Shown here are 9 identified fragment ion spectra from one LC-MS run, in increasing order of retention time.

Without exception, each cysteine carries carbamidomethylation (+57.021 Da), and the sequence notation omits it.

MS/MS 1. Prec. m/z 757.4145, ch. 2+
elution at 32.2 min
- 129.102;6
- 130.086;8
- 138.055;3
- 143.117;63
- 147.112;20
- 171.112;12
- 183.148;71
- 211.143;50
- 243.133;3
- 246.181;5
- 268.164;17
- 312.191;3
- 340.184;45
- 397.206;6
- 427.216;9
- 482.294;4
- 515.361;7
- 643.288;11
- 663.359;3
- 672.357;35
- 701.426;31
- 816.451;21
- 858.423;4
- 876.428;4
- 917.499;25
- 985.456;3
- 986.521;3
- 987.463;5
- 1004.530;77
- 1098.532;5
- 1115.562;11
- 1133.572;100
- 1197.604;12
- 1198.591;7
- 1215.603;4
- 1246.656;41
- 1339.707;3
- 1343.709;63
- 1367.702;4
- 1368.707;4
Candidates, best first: {"GIPLESTDGERLVK": 0.99}
Observed mass: 1512.814 Da
Assignments:
ion	m/z
y1-H2O	129.102
y1-NH3	130.086
a2	143.117
y1	147.112
b2	171.112
IP-CO internal	183.148
IP internal	211.143
LE internal	243.133
y2	246.181
b3	268.164
PLE internal	340.184
PLES internal	427.216
y4	515.361
PLESTD internal	643.288
y12²⁺	672.357
y6	701.426
y7	816.451
y8	917.499
y9-H2O	986.521
y9	1004.530
y10-H2O	1115.562
y10	1133.572
y11	1246.656
a13	1339.707
y12	1343.709
b13	1367.702
b13 M+1	1368.707

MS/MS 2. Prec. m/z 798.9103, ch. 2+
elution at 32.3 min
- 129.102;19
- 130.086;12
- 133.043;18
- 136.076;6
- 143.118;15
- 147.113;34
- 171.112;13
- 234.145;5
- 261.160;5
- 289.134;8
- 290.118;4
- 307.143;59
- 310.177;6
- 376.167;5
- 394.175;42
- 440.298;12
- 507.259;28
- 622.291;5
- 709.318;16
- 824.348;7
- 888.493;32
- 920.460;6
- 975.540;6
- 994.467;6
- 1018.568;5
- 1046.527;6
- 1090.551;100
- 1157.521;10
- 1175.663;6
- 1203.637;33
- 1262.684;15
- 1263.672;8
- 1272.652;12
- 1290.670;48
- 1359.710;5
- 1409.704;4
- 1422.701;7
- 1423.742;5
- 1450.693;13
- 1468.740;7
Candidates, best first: {"AVLRYGLDSDLSCK": 0.99}
Observed mass: 1595.806 Da
Assignments:
ion	m/z
y1-H2O	129.102
y1-NH3	130.086
immonium C(cam)	133.043
immonium Y	136.076
a2	143.118
y1	147.113
b2	171.112
y2-H2O	289.134
y2-NH3	290.118
y2	307.143
y3-H2O	376.167
y3	394.175
b4	440.298
y4	507.259
y5	622.291
y6	709.318
y7	824.348
b8	888.493
b10	1090.551
y10	1157.521
b11	1203.637
b12-H2O	1272.652
b12	1290.670
a13	1422.701
b13	1450.693

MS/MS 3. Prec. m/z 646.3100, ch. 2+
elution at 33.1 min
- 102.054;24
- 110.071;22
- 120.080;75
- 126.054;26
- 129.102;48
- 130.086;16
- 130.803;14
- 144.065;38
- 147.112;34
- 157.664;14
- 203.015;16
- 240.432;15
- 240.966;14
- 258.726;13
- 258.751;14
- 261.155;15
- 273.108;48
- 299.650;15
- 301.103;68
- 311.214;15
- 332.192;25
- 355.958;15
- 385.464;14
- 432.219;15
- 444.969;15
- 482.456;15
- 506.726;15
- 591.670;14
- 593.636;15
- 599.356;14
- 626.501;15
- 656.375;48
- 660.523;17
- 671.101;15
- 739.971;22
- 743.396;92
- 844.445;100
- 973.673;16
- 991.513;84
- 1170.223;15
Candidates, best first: {"[+42.0106]-EEFTSGGPLGQK": 0.99}
Observed mass: 1290.605 Da
Assignments:
ion	m/z
immonium E	102.054
immonium F	120.080
y1-H2O	129.102
y1-NH3	130.086
a1	144.065
y1	147.112
a2	273.108
b2	301.103
y3	332.192
y6	599.356
y7	656.375
y8	743.396
y9	844.445
y10	991.513

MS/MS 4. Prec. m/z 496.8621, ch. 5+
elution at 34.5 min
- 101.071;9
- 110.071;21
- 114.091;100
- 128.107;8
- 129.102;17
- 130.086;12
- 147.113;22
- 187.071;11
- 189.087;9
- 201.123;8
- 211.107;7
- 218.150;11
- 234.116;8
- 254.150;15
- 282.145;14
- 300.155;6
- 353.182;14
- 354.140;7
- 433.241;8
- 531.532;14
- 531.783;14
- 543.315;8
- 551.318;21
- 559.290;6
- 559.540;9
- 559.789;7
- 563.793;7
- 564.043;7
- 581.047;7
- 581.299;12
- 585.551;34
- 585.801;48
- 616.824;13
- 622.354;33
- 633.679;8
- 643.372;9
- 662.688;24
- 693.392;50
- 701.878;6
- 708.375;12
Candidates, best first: {"[+42.0106]-VSEHSGGRDLDSLHRFVLSQAK": 0.90}
Observed mass: 2479.274 Da
Assignments:
ion	m/z
immonium Q	101.071
immonium H	110.071
a1	114.091
y1-H2O	129.102
y1-NH3	130.086
y1	147.113
a2	201.123
b2-H2O	211.107
y2	218.150
SEH internal	354.140
y4	433.241
y9²⁺	543.315
y17³⁺	633.679
y11²⁺	643.372
y18³⁺	662.688
y19³⁺	708.375

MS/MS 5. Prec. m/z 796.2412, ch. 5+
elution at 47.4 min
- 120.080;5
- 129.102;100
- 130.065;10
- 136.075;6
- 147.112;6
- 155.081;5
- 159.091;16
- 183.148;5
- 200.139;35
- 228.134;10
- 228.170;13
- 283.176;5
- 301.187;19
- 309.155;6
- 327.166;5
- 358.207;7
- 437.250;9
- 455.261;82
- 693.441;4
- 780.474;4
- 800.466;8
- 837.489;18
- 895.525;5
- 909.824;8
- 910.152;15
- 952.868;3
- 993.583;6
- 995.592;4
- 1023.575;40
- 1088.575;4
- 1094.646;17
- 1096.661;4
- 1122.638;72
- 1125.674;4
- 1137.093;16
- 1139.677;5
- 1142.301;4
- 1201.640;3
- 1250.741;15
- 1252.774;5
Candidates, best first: {"NIPRLVSGWVKPIIIGRHAYGDQYRATDFVVPGPGK": 0.90}
Observed mass: 3976.170 Da
Assignments:
ion	m/z
immonium F	120.080
y1-H2O	129.102
immonium Y	136.075
y1	147.112
PG internal	155.081
immonium W	159.091
a2	200.139
b2	228.134
VK internal	228.170
y3-H2O	283.176
y3	301.187
PGPG internal	309.155
y4	358.207
y5	455.261
b6	693.441
b7	780.474
y8	800.466
b8	837.489
y25³⁺	909.824
y25³⁺ M+1	910.152
b9	1023.575
a10	1094.646
b10	1122.638
b11	1250.741

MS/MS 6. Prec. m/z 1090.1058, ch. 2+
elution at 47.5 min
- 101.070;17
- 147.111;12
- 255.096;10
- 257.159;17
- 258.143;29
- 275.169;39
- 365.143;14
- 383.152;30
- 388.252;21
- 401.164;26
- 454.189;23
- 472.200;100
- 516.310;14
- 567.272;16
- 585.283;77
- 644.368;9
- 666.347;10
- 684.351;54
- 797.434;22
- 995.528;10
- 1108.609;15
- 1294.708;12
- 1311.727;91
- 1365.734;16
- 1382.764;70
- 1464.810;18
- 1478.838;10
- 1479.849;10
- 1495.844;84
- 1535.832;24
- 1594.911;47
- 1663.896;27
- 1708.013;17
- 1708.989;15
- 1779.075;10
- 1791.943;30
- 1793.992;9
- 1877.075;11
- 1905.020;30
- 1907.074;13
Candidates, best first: {"[+42.0106]-ETQALVLAPTRELAQQIQK": 0.99}
Observed mass: 2178.197 Da
Assignments:
ion	m/z
immonium Q	101.070
y1	147.111
b2-H2O	255.096
y2-H2O	257.159
y2-NH3	258.143
y2	275.169
b3-H2O	383.152
y3	388.252
b3	401.164
b4-H2O	454.189
b4	472.200
y4	516.310
b5-H2O	567.272
b5	585.283
y5	644.368
b6	684.351
b7	797.434
y11-NH3	1294.708
y11	1311.727
y12-NH3	1365.734
y12	1382.764
y13	1495.844
b14	1535.832
y14	1594.911
b15	1663.896
b16	1791.943
b17	1905.020

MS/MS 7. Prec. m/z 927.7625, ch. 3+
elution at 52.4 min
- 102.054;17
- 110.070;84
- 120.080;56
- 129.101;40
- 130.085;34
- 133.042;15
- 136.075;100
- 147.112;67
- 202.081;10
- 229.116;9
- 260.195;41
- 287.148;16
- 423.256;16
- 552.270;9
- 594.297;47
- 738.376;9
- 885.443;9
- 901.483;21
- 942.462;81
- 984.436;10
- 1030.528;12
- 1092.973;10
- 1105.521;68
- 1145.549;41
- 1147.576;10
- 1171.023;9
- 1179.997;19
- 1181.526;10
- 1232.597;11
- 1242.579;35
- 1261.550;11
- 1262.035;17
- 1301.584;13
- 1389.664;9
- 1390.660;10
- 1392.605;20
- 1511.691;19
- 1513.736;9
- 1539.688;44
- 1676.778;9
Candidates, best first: {"[+42.0106]-FRFTPPLEDSCFHYGFNSNYLK": 0.99}
Observed mass: 2780.266 Da
Assignments:
ion	m/z
immonium E	102.054
immonium H	110.070
immonium F	120.080
y1-H2O	129.101
y1-NH3	130.085
immonium C(cam)	133.042
immonium Y	136.075
y1	147.112
NS internal	202.081
y2	260.195
y3	423.256
b4	594.297
y6	738.376
y7	885.443
b7	901.483
y8	942.462
b8	1030.528
y9	1105.521
b9	1145.549
b19-H2O²⁺	1171.023
b19²⁺	1179.997
b10	1232.597
y10	1242.579
b20²⁺	1261.550
y11	1389.664
y11 M+1	1390.660
b11	1392.605
a12	1511.691
b12	1539.688
b13	1676.778

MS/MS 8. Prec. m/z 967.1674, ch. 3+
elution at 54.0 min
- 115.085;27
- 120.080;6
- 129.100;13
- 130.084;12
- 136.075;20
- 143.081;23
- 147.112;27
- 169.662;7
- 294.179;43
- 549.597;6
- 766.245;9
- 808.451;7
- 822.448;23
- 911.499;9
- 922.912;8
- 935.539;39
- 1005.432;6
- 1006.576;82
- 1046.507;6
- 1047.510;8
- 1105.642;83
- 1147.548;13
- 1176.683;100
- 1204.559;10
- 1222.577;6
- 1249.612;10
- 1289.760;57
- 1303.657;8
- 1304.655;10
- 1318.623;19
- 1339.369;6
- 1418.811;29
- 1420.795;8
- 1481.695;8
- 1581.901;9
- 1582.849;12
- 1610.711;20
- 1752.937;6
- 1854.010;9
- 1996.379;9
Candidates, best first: {"AAPGSQRYSQTGNYELAVALSRWVFK": 0.99}
Observed mass: 2898.480 Da
Assignments:
ion	m/z
a2	115.085
immonium F	120.080
y1-H2O	129.100
y1-NH3	130.084
immonium Y	136.075
b2	143.081
y1	147.112
y2	294.179
y6	822.448
y7	935.539
y8	1006.576
b10	1046.507
y9	1105.642
b11	1147.548
y10	1176.683
b12	1204.559
y11	1289.760
b24²⁺	1303.657
b13	1318.623
y12	1418.811
b14	1481.695
y13	1581.901
b15	1610.711
y15	1752.937
y16	1854.010

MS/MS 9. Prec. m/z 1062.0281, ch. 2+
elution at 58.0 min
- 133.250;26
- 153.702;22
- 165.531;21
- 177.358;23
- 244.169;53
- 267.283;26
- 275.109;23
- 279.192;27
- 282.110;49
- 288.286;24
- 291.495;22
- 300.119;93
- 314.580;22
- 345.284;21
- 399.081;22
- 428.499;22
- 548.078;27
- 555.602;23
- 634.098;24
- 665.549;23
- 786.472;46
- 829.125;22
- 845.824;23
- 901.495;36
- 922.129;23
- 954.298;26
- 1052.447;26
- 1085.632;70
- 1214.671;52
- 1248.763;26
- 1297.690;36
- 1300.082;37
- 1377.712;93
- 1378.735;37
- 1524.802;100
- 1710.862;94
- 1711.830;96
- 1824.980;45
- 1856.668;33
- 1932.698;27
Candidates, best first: {"[+42.0106]-EQLGEFYEALDCLRIPK": 0.99}
Observed mass: 2122.042 Da
Assignments:
ion	m/z
y2	244.169
b2-H2O	282.110
b2	300.119
y6	786.472
y7	901.495
y9	1085.632
y10	1214.671
y11	1377.712
y12	1524.802
y14	1710.862

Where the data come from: Organism(s): Homo sapiens. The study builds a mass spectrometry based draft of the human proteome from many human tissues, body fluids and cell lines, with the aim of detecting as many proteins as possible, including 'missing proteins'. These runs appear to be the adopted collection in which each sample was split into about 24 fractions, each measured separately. Cleavage enzyme: trypsin. Fragment ions were generated by HCD.